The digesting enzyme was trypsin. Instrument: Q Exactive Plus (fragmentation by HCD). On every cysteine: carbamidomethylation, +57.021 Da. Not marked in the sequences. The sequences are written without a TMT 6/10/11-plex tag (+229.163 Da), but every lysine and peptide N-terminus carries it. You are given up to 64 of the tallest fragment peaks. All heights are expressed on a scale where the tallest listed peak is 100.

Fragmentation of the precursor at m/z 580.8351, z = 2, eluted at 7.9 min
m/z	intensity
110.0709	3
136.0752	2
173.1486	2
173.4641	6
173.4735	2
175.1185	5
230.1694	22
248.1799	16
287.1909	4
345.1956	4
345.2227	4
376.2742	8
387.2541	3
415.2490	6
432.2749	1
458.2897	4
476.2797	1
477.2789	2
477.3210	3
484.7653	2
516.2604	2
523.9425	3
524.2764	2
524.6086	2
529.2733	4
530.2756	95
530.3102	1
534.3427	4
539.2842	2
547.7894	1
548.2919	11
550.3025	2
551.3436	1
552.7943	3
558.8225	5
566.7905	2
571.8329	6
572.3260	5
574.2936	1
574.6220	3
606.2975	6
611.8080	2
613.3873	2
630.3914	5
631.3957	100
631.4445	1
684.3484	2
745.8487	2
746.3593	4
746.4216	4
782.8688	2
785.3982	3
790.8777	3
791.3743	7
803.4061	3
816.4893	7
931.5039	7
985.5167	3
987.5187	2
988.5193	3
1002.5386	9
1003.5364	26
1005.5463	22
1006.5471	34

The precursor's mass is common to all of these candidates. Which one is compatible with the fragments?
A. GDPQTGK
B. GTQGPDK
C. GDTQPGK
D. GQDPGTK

D, sequence GQDPGTK. Series b and y, matched ions: 4 for A, 3 for B, 3 for C and 10 for D.

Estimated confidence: high
Explained peaks: y1 at 376.27; y2 at 477.32; y3 at 534.34; y4 at 631.40; y5 at 746.42; b1 at 287.19; b2 at 415.25; b3 at 530.28; b5 at 684.35; b6 at 785.40; y4-H2O at 613.39; a2 at 387.25; precursor-H2O++ at 571.83; precursor-NH3++ at 572.33; cleaved tag at 230.17